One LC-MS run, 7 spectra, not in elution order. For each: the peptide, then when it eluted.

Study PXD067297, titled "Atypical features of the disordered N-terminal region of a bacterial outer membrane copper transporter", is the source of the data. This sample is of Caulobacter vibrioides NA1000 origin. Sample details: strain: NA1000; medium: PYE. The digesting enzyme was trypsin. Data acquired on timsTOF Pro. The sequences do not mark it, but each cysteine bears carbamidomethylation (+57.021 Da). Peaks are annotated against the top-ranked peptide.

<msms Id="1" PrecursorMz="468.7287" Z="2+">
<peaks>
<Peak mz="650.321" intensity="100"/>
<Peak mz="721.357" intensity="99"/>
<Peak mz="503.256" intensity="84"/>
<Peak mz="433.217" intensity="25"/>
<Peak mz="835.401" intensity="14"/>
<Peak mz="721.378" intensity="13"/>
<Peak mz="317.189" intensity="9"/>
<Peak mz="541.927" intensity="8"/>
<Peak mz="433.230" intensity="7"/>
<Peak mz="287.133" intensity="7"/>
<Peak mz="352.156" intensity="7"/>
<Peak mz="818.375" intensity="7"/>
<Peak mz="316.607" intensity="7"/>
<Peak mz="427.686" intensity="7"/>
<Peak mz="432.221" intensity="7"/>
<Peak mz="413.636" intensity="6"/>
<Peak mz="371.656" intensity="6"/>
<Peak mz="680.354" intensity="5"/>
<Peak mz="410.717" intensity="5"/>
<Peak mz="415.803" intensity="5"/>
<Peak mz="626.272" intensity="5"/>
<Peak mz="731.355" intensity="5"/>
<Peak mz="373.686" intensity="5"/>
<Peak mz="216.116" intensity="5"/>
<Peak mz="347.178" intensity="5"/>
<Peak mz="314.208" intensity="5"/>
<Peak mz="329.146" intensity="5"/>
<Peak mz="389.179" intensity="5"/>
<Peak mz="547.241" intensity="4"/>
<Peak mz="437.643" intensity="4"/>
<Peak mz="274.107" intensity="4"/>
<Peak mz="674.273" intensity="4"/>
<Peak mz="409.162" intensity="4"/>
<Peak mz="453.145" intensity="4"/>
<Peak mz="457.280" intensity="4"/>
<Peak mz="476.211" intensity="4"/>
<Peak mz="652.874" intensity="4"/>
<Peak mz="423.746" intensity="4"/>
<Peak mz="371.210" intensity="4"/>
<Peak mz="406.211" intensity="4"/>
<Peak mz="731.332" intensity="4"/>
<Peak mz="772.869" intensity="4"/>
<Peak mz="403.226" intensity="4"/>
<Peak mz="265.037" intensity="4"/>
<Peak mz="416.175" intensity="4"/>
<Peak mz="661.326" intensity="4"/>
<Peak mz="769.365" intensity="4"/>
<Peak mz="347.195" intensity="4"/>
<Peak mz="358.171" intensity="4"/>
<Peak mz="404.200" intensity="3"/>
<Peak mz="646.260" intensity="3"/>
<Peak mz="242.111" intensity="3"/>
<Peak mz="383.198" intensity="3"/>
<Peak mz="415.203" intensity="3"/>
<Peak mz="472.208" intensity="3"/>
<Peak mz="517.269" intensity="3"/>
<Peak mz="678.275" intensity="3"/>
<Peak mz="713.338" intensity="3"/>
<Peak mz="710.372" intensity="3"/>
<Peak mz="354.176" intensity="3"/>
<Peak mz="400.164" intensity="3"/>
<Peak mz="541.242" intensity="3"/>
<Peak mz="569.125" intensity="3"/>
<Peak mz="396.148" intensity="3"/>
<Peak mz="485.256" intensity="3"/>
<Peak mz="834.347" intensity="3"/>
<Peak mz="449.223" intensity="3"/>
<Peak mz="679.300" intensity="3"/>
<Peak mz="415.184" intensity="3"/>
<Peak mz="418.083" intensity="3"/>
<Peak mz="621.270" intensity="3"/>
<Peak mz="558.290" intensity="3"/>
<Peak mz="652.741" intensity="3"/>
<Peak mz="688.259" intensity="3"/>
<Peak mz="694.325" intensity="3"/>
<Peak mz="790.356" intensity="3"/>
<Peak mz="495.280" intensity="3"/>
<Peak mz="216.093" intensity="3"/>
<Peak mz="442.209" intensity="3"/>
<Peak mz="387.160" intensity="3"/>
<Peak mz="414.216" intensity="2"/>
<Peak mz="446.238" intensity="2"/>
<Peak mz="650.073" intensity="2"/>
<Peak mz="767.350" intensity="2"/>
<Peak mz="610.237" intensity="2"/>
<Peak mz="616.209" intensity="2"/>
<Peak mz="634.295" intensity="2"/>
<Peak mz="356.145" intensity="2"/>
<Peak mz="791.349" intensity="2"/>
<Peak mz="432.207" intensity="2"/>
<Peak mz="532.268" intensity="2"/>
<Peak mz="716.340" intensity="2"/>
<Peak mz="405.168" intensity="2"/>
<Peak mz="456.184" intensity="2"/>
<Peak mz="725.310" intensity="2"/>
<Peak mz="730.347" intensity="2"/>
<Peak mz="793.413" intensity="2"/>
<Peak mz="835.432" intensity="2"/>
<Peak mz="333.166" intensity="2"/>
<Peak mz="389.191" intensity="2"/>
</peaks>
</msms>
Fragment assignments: 216.093 -> b2; 287.133 -> b3; 317.189 -> y3; 329.146 -> internal-ADAA; 415.184 -> y4-NH3; 432.221 -> y4; 503.256 -> y5; 650.321 -> y6; 674.273 -> b7-NH3; 721.357 -> y7; 818.375 -> y8-NH3; 835.401 -> y8
Candidate: TNAFADAAR, probability 99%
Eluted at 19.4 min

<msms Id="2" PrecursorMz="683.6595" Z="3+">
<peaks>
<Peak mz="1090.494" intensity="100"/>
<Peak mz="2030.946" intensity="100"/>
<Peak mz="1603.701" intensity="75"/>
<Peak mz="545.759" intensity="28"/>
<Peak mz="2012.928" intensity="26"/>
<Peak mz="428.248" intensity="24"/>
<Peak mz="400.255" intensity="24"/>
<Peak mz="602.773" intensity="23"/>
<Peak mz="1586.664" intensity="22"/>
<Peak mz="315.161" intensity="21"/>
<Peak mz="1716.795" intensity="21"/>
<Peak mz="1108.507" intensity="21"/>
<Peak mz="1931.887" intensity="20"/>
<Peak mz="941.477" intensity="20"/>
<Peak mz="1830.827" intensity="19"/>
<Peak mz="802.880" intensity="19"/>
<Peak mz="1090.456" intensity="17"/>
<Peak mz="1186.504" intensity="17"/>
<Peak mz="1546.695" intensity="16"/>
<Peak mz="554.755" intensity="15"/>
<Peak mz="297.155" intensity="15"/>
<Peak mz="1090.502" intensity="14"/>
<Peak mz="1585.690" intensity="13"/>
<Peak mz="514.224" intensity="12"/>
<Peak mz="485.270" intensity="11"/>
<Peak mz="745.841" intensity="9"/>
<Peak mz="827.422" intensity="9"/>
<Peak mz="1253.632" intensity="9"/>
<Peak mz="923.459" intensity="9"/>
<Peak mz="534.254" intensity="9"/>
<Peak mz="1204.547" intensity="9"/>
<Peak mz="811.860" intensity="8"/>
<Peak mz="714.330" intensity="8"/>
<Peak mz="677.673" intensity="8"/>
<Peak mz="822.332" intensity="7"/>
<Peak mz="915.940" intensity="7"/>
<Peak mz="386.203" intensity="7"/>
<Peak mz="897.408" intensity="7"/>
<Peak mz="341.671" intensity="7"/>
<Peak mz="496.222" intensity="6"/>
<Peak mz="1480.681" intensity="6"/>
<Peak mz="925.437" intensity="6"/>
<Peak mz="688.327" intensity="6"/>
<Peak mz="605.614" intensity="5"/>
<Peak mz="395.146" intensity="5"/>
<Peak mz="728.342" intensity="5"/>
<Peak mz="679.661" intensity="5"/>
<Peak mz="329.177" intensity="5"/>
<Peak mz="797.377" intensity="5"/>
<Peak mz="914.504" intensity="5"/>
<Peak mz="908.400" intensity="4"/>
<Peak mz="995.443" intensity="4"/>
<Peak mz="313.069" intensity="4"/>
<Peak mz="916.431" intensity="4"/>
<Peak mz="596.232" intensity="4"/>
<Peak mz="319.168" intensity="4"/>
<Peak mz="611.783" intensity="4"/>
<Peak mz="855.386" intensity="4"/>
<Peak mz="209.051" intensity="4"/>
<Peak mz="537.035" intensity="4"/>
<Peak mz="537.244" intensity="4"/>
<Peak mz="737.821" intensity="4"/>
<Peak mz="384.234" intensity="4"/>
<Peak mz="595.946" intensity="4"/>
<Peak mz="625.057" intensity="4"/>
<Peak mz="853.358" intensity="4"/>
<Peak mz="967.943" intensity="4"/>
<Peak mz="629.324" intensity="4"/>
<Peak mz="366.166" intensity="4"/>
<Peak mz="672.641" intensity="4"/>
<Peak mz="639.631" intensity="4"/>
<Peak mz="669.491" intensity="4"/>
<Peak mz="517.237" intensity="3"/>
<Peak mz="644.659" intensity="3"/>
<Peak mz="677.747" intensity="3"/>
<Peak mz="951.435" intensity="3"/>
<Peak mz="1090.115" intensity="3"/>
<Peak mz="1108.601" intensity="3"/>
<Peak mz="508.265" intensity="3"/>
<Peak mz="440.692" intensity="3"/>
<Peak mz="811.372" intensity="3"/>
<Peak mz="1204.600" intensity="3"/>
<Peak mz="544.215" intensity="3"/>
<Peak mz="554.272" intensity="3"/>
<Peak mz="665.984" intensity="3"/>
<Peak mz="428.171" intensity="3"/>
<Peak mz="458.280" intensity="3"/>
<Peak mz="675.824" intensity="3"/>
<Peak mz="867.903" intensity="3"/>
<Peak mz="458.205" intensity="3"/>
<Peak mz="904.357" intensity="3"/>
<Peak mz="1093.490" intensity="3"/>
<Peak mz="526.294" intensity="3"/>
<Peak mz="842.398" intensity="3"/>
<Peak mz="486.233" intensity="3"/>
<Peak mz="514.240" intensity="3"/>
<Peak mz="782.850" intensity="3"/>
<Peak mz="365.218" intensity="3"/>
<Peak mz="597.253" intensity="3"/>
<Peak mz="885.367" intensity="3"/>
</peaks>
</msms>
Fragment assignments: 297.155 -> b3-H2O; 315.161 -> b3; 319.168 -> y3; 386.203 -> internal-TNIG; 400.255 -> a4; 428.248 -> b4; 440.692 -> y8-NH3²⁺; 485.270 -> b5; 517.237 -> y5-NH3; 534.254 -> y5; 545.759 -> y10-H2O²⁺; 554.755 -> y10²⁺; 602.773 -> y11-H2O²⁺; 611.783 -> y11²⁺; 688.327 -> y13-NH3²⁺; 714.330 -> b8; 745.841 -> y14-NH3²⁺; 782.850 -> y15²⁺; 811.372 -> y16²⁺; 827.422 -> b9; 867.903 -> y17²⁺; 897.408 -> y8; 916.431 -> y18-NH3²⁺; 923.459 -> b10-H2O; 941.477 -> b10; 1090.494 -> y10-H2O; 1108.507 -> y10; 1204.547 -> y11-H2O; 1253.632 -> b13; 1546.695 -> y15-H2O; 1585.690 -> b16-NH3; 1603.701 -> y16-H2O; 1716.795 -> y17-H2O; 1830.827 -> y18-H2O; 1931.887 -> y19-H2O
Candidate: VTNIGGDGLNPNTDFSQGSR, probability 99%
Eluted at 24.9 min

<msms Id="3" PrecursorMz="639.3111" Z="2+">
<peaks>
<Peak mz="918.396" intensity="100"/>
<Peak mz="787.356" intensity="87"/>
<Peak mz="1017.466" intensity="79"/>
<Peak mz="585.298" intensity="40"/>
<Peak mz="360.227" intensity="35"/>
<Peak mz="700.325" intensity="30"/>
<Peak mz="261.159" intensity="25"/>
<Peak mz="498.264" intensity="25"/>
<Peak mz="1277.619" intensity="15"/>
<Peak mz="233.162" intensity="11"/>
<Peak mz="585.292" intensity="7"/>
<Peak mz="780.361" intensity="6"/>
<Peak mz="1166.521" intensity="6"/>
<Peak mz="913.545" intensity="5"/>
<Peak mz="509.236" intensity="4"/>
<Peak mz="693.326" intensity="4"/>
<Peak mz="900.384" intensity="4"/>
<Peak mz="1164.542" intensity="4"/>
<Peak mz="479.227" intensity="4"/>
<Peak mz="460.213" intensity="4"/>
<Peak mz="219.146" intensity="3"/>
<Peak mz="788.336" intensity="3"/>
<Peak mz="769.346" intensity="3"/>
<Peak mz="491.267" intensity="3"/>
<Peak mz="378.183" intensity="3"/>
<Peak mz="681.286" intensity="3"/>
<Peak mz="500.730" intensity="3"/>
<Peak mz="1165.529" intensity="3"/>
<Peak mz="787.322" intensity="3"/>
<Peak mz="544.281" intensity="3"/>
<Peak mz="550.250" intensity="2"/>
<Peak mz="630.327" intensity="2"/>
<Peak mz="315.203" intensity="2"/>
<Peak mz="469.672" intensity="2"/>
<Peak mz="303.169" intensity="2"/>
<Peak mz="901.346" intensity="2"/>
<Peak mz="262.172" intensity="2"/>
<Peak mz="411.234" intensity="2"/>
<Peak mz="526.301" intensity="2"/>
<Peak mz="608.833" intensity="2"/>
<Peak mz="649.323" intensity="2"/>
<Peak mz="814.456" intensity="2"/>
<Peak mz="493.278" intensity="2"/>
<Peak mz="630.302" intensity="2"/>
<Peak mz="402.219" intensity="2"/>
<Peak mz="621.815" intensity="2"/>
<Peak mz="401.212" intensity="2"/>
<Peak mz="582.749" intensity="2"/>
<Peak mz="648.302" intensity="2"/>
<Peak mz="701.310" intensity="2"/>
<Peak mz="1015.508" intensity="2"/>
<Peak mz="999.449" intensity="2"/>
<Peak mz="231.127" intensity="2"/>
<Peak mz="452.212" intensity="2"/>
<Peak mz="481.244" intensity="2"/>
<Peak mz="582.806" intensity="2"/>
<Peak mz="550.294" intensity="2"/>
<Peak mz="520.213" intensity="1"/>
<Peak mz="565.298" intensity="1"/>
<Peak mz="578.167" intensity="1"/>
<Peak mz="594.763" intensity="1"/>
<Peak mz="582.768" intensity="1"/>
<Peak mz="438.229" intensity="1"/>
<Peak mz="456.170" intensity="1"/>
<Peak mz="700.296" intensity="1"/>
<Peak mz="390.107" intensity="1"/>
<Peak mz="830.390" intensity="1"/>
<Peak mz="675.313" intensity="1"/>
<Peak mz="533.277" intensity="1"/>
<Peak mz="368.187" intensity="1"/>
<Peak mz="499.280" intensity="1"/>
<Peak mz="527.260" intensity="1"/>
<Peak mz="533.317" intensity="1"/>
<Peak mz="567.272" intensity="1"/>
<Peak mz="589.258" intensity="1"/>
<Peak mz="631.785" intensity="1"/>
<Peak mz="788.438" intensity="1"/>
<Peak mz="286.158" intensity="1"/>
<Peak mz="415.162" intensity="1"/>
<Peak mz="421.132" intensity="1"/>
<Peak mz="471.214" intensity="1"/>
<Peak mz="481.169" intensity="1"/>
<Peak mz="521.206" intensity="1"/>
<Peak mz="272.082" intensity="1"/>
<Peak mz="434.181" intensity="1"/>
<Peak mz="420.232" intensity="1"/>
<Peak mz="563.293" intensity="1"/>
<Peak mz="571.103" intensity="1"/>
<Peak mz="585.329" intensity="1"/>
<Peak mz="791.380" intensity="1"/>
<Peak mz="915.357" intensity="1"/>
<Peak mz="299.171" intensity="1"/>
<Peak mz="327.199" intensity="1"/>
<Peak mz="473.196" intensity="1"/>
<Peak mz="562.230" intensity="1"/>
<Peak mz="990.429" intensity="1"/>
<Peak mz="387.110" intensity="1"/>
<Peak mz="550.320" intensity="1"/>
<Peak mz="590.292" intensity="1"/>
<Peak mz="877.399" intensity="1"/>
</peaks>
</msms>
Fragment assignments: 233.162 -> a2; 261.159 -> b2; 360.227 -> b3; 378.183 -> internal-FVM; 401.212 -> y3; 481.244 -> y4-NH3; 491.267 -> b4; 498.264 -> y4; 509.236 -> y9²⁺; 582.768 -> y10²⁺; 585.298 -> y5; 630.302 -> prec-H2O²⁺; 675.313 -> b6-H2O; 693.326 -> b6; 700.325 -> y6; 769.346 -> y7-H2O; 780.361 -> b7; 787.356 -> y7; 900.384 -> y8-H2O; 918.396 -> y8; 999.449 -> y9-H2O; 1017.466 -> y9; 1164.542 -> y10; 1277.619 -> prec
Candidate: LFVMSDSPPER, probability 99%
Eluted at 30.9 min

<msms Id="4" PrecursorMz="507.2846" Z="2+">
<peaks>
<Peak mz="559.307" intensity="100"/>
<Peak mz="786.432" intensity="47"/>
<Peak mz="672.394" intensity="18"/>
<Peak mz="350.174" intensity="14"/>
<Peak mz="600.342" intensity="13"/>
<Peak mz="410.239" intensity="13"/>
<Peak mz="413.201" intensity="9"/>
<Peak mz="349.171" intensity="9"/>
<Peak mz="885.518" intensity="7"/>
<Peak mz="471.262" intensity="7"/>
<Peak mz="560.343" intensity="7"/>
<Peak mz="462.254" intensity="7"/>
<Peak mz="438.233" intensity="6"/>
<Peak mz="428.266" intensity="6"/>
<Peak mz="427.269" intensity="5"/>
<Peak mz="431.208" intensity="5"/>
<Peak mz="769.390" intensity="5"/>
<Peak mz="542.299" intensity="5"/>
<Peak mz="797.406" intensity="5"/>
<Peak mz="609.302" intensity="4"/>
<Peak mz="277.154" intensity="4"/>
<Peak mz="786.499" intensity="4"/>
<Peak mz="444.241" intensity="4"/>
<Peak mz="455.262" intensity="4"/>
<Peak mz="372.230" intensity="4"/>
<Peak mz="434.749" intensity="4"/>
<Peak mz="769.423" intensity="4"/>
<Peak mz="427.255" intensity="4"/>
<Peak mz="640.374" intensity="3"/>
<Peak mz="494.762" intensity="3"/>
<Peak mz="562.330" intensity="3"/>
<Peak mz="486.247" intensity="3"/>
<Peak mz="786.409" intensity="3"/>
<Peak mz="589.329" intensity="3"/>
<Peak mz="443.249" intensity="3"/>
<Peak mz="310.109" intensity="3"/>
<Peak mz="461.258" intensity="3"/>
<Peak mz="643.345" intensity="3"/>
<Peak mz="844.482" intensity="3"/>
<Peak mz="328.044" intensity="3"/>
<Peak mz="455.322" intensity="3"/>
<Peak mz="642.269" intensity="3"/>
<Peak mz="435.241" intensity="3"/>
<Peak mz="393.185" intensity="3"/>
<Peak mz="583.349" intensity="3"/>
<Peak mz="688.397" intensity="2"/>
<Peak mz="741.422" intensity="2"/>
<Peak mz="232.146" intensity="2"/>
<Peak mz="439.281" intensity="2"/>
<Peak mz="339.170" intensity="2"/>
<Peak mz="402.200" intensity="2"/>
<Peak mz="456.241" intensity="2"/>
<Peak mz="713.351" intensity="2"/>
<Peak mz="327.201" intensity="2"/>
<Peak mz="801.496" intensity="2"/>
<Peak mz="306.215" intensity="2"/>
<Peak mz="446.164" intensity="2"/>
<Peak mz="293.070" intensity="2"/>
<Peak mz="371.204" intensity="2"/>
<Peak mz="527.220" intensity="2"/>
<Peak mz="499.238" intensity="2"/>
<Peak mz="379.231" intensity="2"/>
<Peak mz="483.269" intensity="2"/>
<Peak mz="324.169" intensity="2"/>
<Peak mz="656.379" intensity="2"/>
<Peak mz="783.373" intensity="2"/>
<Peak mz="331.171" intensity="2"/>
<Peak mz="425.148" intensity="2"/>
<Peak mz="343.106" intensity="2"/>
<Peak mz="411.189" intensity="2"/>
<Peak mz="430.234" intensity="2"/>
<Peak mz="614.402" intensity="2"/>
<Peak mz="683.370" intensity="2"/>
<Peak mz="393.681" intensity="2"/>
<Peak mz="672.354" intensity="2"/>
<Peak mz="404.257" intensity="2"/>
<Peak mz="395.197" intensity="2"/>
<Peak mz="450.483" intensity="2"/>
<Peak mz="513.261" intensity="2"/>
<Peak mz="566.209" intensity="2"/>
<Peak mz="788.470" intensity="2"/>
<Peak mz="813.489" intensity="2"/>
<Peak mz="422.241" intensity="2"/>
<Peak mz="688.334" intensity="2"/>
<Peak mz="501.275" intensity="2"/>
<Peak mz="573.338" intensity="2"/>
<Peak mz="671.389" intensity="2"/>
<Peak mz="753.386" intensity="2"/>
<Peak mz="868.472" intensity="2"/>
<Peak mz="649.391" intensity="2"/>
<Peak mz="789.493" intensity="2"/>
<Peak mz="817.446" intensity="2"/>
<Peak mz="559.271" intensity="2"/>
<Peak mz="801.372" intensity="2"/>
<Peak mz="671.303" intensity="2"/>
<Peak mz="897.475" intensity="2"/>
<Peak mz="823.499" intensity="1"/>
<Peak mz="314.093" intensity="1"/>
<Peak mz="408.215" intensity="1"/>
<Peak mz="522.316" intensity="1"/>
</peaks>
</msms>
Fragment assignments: 324.169 -> b4-H2O; 327.201 -> internal-VNI; 349.171 -> y3; 413.201 -> internal-PISD; 434.749 -> y8-NH3²⁺; 438.233 -> b5-NH3; 443.249 -> y8²⁺; 444.241 -> y4-H2O; 455.262 -> b5; 462.254 -> y4; 559.307 -> y5; 672.394 -> y6; 786.432 -> y7; 868.472 -> y8-NH3; 885.518 -> y8
Candidate: GAVNIPISDK, probability 99%
Eluted at 26.7 min

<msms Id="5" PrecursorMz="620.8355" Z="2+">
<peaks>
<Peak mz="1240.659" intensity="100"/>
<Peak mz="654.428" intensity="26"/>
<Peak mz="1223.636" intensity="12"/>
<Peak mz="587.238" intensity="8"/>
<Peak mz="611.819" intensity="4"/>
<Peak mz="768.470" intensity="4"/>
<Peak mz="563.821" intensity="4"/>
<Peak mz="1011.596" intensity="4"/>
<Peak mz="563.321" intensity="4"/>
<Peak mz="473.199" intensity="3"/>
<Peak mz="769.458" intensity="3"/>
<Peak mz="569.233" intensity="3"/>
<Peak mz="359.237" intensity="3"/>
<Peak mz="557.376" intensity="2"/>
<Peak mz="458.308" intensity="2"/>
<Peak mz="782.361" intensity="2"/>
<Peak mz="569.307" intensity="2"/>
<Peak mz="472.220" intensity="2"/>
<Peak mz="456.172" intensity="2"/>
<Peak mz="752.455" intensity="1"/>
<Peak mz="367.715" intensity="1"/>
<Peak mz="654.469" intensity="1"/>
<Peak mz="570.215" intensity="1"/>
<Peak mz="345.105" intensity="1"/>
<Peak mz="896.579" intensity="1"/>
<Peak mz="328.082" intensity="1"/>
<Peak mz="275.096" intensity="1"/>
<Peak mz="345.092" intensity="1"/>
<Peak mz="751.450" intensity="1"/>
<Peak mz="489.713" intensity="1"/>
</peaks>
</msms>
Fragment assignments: 328.082 -> b3-NH3; 345.105 -> b3; 359.237 -> y3; 456.172 -> b4-NH3; 458.308 -> y4; 473.199 -> b4; 557.376 -> y5; 563.321 -> y10²⁺; 563.821 -> y10²⁺ 13C; 569.233 -> b5-H2O; 570.215 -> b5-NH3; 587.238 -> b5; 611.819 -> prec-H2O²⁺; 654.428 -> y6; 751.450 -> y7-NH3; 768.470 -> y7; 896.579 -> y8; 1011.596 -> y9; 1240.659 -> prec
Candidate: DNDKNPVVALR, probability 99%
Eluted at 23.9 min

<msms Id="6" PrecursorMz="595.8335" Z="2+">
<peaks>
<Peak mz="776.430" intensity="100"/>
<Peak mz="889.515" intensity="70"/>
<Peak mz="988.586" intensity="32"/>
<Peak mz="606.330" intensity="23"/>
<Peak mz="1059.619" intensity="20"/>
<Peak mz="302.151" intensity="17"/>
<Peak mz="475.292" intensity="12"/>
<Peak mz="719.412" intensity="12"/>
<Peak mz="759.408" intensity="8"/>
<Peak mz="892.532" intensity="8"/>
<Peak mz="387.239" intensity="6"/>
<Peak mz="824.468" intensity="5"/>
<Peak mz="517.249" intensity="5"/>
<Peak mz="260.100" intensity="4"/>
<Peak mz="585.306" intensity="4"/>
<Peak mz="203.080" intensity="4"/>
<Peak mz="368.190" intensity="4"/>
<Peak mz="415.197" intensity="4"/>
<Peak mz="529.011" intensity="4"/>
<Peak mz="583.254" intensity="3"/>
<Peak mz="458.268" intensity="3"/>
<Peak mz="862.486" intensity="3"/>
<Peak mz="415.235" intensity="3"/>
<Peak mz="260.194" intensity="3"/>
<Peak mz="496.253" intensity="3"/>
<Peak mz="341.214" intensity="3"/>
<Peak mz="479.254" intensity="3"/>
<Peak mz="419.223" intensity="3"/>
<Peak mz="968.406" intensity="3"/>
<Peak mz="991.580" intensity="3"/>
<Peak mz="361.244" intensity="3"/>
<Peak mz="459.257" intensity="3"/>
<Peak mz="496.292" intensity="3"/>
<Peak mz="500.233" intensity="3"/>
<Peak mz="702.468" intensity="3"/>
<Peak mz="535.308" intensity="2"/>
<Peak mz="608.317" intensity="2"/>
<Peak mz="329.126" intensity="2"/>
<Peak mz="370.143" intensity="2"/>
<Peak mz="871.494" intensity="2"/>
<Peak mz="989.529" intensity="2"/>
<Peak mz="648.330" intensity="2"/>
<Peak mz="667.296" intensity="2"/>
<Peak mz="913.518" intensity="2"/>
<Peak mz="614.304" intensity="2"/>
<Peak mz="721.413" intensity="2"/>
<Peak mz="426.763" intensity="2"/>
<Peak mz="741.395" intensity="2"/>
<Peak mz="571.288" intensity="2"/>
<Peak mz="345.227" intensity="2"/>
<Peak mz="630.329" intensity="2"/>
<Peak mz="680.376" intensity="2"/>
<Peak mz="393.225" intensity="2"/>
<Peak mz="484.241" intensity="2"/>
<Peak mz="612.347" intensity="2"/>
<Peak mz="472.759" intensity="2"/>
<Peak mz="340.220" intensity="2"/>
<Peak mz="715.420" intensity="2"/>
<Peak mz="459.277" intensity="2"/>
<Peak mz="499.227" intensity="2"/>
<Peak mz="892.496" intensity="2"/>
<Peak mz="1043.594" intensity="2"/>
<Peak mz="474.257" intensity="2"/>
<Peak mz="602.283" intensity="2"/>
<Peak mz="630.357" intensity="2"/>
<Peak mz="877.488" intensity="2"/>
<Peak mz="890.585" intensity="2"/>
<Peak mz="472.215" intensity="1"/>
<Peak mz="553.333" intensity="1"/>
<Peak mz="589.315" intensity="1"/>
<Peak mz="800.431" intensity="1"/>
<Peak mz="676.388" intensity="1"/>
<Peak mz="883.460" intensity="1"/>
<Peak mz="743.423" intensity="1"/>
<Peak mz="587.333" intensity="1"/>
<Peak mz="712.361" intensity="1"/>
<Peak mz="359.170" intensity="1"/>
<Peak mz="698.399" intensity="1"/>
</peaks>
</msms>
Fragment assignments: 260.194 -> y2; 302.151 -> b3; 361.244 -> y3; 387.239 -> a4; 415.235 -> b4; 475.292 -> y4; 606.330 -> y5; 719.412 -> y6; 759.408 -> y7-NH3; 776.430 -> y7; 871.494 -> y8-H2O; 889.515 -> y8; 988.586 -> y9; 1059.619 -> y10
Candidate: MAVLGLMNTLK, probability 99%
Eluted at 50.5 min

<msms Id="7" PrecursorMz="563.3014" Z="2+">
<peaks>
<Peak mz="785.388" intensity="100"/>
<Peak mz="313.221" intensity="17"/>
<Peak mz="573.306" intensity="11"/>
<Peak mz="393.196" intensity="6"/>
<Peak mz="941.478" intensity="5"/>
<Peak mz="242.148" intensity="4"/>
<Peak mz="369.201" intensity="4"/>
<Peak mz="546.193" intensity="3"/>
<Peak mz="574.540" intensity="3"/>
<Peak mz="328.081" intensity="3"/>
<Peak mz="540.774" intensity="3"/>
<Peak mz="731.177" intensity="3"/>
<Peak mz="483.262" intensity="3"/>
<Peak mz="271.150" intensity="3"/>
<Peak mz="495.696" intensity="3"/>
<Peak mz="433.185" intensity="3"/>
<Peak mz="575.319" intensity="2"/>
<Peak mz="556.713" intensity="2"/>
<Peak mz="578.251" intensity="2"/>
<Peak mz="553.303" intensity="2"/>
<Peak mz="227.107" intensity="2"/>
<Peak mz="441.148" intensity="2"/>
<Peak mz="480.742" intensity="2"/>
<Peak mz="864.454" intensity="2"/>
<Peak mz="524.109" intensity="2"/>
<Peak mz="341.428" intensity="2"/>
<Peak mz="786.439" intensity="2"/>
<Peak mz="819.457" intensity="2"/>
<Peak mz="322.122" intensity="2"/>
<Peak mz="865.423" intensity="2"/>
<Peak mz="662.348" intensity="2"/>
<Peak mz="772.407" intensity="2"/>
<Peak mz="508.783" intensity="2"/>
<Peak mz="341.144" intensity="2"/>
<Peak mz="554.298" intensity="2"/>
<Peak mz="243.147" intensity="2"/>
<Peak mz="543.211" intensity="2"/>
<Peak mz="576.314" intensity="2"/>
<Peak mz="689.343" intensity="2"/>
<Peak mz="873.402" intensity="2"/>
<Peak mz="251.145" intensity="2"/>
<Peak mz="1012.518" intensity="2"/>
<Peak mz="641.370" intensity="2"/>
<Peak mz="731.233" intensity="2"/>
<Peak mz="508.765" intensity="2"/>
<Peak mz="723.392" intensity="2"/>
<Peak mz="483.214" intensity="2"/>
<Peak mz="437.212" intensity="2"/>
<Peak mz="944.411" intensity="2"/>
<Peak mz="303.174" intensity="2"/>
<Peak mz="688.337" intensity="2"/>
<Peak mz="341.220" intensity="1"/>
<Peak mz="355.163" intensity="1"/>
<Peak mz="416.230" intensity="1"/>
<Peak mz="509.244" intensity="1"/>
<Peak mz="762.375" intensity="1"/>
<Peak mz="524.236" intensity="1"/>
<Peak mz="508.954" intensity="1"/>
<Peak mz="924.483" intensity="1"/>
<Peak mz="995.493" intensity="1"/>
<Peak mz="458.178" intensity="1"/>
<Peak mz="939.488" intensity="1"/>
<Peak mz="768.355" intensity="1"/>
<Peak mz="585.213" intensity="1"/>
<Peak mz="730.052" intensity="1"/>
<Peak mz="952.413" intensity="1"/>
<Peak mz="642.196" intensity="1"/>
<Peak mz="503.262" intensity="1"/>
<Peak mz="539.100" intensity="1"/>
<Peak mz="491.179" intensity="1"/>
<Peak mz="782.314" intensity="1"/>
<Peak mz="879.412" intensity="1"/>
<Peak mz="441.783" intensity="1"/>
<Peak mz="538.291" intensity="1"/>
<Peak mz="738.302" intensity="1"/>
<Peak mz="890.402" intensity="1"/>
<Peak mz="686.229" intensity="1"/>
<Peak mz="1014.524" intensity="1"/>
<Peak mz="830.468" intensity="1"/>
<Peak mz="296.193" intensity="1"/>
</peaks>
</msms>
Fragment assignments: 242.148 -> b3; 303.174 -> y3; 313.221 -> a4; 341.220 -> b4; 355.163 -> internal-PDAA; 393.196 -> y8²⁺; 553.303 -> b6; 554.298 -> prec-H2O²⁺; 573.306 -> y6; 688.337 -> y7; 768.355 -> y8-NH3; 785.388 -> y8; 941.478 -> y10; 995.493 -> y11-NH3; 1012.518 -> y11
Candidate: IAGVPDAAQAGR, probability 99%
Eluted at 22.0 min